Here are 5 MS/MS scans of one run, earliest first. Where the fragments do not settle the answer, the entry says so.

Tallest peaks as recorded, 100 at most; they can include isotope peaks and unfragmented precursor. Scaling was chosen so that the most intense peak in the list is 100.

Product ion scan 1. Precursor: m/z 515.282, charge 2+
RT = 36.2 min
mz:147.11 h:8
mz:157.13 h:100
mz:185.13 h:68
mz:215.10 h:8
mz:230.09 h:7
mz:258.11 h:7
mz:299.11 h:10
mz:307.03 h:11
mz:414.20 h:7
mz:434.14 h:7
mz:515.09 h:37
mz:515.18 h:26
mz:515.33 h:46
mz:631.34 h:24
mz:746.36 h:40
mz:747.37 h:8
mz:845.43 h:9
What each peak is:
y1	147.11
y7	631.34
y8	746.36
y9	845.43
b2	185.13
a2	157.13
internal VD	215.10
internal ADA	258.11
y8 13C	747.37
Match: ALVDAGADAVK - 90%

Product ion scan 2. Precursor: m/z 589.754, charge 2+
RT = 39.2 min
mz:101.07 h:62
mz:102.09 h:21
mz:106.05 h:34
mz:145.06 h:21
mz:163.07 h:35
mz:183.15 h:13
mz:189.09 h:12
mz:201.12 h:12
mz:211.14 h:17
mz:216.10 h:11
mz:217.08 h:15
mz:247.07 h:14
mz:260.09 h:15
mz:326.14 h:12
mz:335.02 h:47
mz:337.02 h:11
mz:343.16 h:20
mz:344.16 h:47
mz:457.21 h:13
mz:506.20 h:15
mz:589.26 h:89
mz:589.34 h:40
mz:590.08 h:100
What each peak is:
y1	106.05
y2	163.07
b2	216.10
b3	344.16
y2-H2O	145.06
y3-H2O	260.09
b3-H2O	326.14
internal PIMD	457.21
imm Q	101.07
Match: NTQPIMDTDGS - 75% / something else - 25%

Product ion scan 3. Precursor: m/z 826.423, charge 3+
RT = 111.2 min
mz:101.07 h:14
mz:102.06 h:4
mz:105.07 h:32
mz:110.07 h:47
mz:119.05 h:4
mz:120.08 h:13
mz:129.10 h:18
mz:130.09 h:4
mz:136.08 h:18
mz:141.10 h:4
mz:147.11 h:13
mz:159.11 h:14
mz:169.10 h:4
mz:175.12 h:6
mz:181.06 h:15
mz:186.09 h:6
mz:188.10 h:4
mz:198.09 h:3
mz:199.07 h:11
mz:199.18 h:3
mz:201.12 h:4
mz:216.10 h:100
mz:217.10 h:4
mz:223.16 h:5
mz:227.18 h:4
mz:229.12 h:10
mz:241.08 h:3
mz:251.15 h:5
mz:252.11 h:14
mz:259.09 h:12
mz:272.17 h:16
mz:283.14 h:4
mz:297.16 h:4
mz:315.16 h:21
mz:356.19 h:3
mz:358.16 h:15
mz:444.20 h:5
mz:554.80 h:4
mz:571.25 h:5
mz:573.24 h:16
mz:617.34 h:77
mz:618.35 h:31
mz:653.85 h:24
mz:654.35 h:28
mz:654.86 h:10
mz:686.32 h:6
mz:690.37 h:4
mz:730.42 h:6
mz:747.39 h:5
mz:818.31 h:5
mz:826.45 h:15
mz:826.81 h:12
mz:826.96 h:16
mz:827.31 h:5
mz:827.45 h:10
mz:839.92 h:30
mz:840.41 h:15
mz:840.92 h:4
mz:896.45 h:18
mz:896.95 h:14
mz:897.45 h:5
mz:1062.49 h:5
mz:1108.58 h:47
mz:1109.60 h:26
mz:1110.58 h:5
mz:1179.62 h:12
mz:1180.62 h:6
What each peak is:
y1	175.12
y2	272.17
y5	617.34
y6	730.42
y10	1108.58
y10²⁺	554.80
y11	1179.62
y12²⁺	654.35
y14²⁺	747.39
y16²⁺	839.92
y17²⁺	896.45
b2	216.10
b3	315.16
b4	444.20
b5	573.24
b6	686.32
y3-NH3	356.19
b2-H2O	198.09
b2-NH3	199.07
b3-H2O	297.16
a2	188.10
internal AP-CO	141.10
internal AP	169.10
internal GQ	186.09
internal II-CO	199.18
internal VE-CO	201.12
internal HI-CO	223.16
internal II	227.18
internal VE	229.12
internal EE-H2O	241.08
internal HI	251.15
internal EE	259.09
internal VEE	358.16
imm Q	101.07
imm E	102.06
imm H	110.07
imm F	120.08
b2 13C	217.10
y5 13C	618.35
y12²⁺ 13C	654.86
y16²⁺ 13C	840.41
y16²⁺ 13C2	840.92
y17²⁺ 13C	896.95
y17²⁺ 13C2	897.45
y11 13C	1180.62
Match: SQVEEIIGQGQ(+0.98)QAPSGHIPFTPR - 60% / SQVEEIIGQGQQ(+0.98)APSGHIPFTPR - 25% / SQVEEIIGQ(+0.98)GQQAPSGHIPFTPR - 10%

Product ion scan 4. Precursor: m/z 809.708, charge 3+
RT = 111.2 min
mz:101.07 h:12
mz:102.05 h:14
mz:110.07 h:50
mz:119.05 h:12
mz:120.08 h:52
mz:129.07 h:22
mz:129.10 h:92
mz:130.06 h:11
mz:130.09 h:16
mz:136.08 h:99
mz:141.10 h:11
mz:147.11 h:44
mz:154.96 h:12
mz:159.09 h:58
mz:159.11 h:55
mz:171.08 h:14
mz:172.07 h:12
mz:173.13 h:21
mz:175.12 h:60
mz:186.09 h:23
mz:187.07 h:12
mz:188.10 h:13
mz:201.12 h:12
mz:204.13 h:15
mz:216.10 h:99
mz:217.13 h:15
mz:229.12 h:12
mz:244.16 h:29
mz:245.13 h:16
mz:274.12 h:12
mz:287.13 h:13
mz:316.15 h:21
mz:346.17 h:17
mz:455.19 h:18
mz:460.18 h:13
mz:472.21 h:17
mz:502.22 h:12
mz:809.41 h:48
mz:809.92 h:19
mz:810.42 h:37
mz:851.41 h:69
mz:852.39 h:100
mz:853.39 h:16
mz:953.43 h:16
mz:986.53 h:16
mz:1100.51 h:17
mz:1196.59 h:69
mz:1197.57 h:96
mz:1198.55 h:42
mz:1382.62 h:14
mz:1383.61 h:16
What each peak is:
y1	175.12
y7	852.39
y8	953.43
y9	1100.51
y10	1197.57
y12	1383.61
b2	216.10
b3	287.13
b5	472.21
b5-NH3	455.19
a2	188.10
internal SI-CO	173.13
internal NA	186.09
internal AD	187.07
internal SI	201.12
internal PF-CO	217.13
internal ID	229.12
internal PF	245.13
internal WS	274.12
internal SID	316.15
internal PFT	346.17
internal WSID	502.22
imm Q	101.07
imm H	110.07
imm F	120.08
imm W	159.09
y7 13C	853.39
Match: TNANADAWSIDAPFTPDQQ(+0.98)AHR - 45% / TNANADAWSIDAPFTPDQ(+0.98)QAHR - 40% / something else - 15%

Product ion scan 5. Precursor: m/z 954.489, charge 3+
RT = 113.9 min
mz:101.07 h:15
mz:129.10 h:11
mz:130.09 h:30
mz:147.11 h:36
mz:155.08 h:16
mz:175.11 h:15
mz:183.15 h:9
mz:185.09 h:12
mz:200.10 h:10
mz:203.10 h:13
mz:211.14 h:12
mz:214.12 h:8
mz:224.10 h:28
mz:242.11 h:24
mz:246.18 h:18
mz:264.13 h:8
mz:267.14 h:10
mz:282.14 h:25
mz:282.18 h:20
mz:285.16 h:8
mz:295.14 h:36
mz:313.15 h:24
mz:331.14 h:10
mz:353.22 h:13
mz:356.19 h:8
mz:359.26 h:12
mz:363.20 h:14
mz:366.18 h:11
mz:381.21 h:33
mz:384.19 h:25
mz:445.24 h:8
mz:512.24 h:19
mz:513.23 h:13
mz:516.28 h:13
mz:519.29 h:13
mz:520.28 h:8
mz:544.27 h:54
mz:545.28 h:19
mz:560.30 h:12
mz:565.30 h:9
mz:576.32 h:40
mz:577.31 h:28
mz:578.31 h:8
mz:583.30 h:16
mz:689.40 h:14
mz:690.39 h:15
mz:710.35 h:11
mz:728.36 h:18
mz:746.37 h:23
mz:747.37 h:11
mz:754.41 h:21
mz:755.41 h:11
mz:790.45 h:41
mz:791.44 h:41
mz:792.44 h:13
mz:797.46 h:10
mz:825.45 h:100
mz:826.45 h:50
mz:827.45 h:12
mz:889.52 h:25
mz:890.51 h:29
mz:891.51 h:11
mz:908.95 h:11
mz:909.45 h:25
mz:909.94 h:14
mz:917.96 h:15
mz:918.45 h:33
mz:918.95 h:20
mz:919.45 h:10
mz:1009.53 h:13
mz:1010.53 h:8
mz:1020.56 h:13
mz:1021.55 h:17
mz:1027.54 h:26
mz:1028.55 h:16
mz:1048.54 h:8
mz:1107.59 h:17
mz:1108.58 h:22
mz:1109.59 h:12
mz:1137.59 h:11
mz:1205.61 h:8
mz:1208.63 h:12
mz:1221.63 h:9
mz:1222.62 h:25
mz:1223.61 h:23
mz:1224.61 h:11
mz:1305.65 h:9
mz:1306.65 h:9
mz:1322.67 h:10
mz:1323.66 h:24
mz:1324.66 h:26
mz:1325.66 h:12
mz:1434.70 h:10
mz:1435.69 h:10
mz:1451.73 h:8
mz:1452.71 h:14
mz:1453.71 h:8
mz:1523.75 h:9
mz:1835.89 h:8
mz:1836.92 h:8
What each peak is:
y1	147.11
y2	246.18
y3	359.26
y4	519.29
y5	576.32
y6	689.40
y7	790.45
y8	889.52
y9	1020.56
y10	1107.59
y11	1222.62
y12	1323.66
y13	1451.73
y18²⁺	917.96
b2	203.10
b6	583.30
b7	746.37
b10	1027.54
y1-H2O	129.10
y1-NH3	130.09
y12-H2O	1305.65
y13-NH3	1434.70
y18-H2O²⁺	908.95
y18-NH3²⁺	909.45
b2-H2O	185.09
b3-H2O	282.14
b6-H2O	565.30
b7-H2O	728.36
b10-H2O	1009.53
a2	175.11
internal PGS-H2O	224.10
internal PGS	242.11
internal PLA	282.18
internal APGS	313.15
internal LGC(+57.02)	331.14
internal PPSV	381.21
internal PGSAA	384.19
internal YPLA	445.24
internal PGSAAQ	512.24
internal PPSVY	544.27
imm Q	101.07
internal PPSVY 13C	545.28
b7 13C	747.37
y18-NH3²⁺ 13C	909.94
b10-H2O 13C	1010.53
b10 13C	1028.55
y12-H2O 13C	1306.65
y12 13C	1324.66
y12 13C2	1325.66
Match: TTPPSVYPLAPGSAAQTN(+0.98)SMVTLGC(+57.02)LVK - 85% / TTPPSVYPLAPGSAAQ(+0.98)TNSMVTLGC(+57.02)LVK - 10%

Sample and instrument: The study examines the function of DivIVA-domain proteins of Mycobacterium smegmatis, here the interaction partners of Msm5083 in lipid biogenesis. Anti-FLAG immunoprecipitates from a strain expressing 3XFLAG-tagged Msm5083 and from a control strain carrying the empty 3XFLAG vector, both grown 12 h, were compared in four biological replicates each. The sample: organism: Mycobacterium smegmatis; material: cell lysate immunoprecipitate; treatment: anti-FLAG pull-down; time: 12 h growth. Cleaved with trypsin. Spectra were acquired by HCD fragmentation; the instrument was orbitrap.